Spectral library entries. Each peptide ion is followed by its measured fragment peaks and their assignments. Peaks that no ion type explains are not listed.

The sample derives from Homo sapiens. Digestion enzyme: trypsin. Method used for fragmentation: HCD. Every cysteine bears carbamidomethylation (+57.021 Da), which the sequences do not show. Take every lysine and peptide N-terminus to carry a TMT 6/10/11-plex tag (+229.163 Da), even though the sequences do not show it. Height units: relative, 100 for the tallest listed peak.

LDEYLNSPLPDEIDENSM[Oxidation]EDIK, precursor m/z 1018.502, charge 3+
136.0759	47	Y immonium
167.0818	6	int(SP-H2O)
183.1494	25	int(PL-CO)
184.0719	14	int(NS-H2O)
185.0924	22	int(SP)
202.0824	8	int(NS)
211.1443	10	int(PL)
213.0871	51	int(PD)
228.1344	6	int(LN)
230.1704	64	whole tag
245.0769	18	int(DE)
315.2596	6	a1
342.1297	84	int(PDE)
343.2542	9	b1
376.2758	100	y1
455.2135	12	int(LPDE)
458.2818	32	b2
489.3605	65	y2
559.3299	7	a3
570.2408	22	int(PDEID)
587.3246	48	b3
604.3877	33	y3
715.4196	9	y4-H2O
722.3926	17	a4
733.4291	27	y4
750.3876	65	b4
816.4663	14	y5-CH4SO
835.4758	12	a5
863.4715	64	b5
903.4993	21	y6-CH4SO
949.5198	6	a6
967.4968	13	y6
977.5151	50	b6
1036.5514	15	a7
1046.5358	36	b7-H2O
1064.5481	56	b7
1081.5388	10	y7
1146.5848	11	y8-CH4SO
1161.6007	9	b8
1246.6899	16	a9
1257.6581	8	b9-NH3
1261.6128	15	y9-CH4SO
1274.6842	48	b9
1325.6107	10	y9
Match confidence: near certain, 99%

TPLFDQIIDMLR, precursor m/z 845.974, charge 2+
101.0716	17	Q immonium
104.0536	6	M immonium
120.0812	47	F immonium
175.1192	51	y1
230.1706	100	whole tag
271.1767	5	y2-NH3
288.2033	6	y2
303.2230	21	a1
331.2180	45	b1
391.1610	8	int(FDQ)
419.2433	44	y3
534.2712	7	y4
541.3547	7	b3
803.4502	8	b5
888.4954	7	y7
889.4988	8	y7 isotope
931.5085	6	b6
932.5146	6	b6 isotope
1150.5928	7	y9
1360.7277	26	y11
1361.7351	28	y11 isotope
Match confidence: near certain, 99%

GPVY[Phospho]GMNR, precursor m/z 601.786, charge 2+
104.0534	19	M immonium
112.0874	37	R-NH3 immonium
158.0928	19	y1-NH3
175.1193	97	y1
216.0423	29	Y(ph) immonium
230.1705	100	whole tag
259.1971	22	a1
272.1356	30	y2-NH3
287.1920	63	b1
289.1623	26	y2
455.3190	32	a3
458.6923	10	y7++
477.2248	16	y4
483.3133	63	b3
552.7956	49	prec-H3PO4++
592.7781	32	prec-H2O++
593.2714	36	prec-NH3++
720.2535	12	y5
726.3439	35	b4
783.3665	75	b5
886.4095	28	a6
914.4048	37	b6
916.3762	47	y7
1028.4434	24	b7
Match confidence: near certain, 99%

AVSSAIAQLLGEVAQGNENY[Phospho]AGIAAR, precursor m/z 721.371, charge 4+
101.0713	8	Q immonium
136.0757	6	Y immonium
171.1127	11	int(LG)
175.1188	22	y1
187.0713	16	int(GE)
200.1028	36	int(AQ)
230.1705	12	whole tag
246.1561	12	y2
286.1397	19	int(GEV)
300.1552	10	int(LGE)
313.1864	7	int(IAQ)
317.1931	26	y3
400.2754	9	b2
430.2762	7	y4
556.3283	11	b4-H2O
558.3352	26	y6
574.3395	17	b4
617.3806	12	a5
645.3762	100	b5
758.4604	61	b6
801.3636	14	y7
829.4977	30	b7
915.4052	18	y8
957.5562	26	b8
1026.4407	9	y9-H2O
1158.4978	7	y10
1198.4858	7	y11-NH3
1215.5083	18	y11
1414.6021	8	y13
Match confidence: near certain, 99%

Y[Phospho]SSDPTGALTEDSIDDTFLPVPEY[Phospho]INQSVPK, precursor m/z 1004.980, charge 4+
120.0810	3	F immonium
169.1334	6	int(PV-CO)
197.1283	4	int(PV)
199.1078	3	int(PT)
227.1026	6	int(PE)
230.1700	6	whole tag
231.0974	3	int(TE)
243.1085	2	int(NQ)
249.1235	2	int(TF)
314.0978	5	int(EDS-H2O)
332.1087	4	int(EDS)
346.1239	3	int(TED)
376.2755	8	y1
470.1320	24	int(PEY[Phospho])
473.1996	3	b1
473.3282	100	y2
572.3964	7	y3
583.2158	14	int(PEY[Phospho]I)
659.4284	12	y4
666.2531	3	int(PVPEY[Phospho])
697.2583	6	int(PEY[Phospho]IN)
733.8595	2	y10-NH3++
742.3736	14	y10++
744.2783	2	b4-H2O
762.2903	36	b4
779.3363	4	int(PVPEY[Phospho]I)
787.4879	3	y5
825.3173	9	int(PEY[Phospho]INQ)
840.4324	2	y12++
859.3375	2	b5
901.5286	7	y6
942.3799	4	b6-H2O
960.3903	5	b6
1014.6126	3	y7
1017.4125	3	b7
1060.4525	2	a8
1088.4491	15	b8
1201.5334	12	b9
1284.5701	3	b10-H2O
1483.7419	4	y10
Match confidence: near certain, 99%

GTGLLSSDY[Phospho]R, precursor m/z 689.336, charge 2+
112.0871	8	R-NH3 immonium
136.0757	7	Y immonium
158.0925	9	y1-NH3
175.1189	18	y1
216.0422	23	Y(ph) immonium
230.1701	36	whole tag
287.1917	9	b1
360.2442	5	a2
388.2395	4	b2
401.1230	8	y2-NH3
418.1486	100	y2
445.2613	7	b3
530.3502	12	a4
558.3455	25	b4
640.3455	14	prec-H3PO4++
671.4276	17	b5
680.3292	24	prec-H2O++
758.4603	8	b6
915.4009	5	y7-H2O
942.5093	9	b8-H2O
960.5191	47	b8
Match confidence: near certain, 99%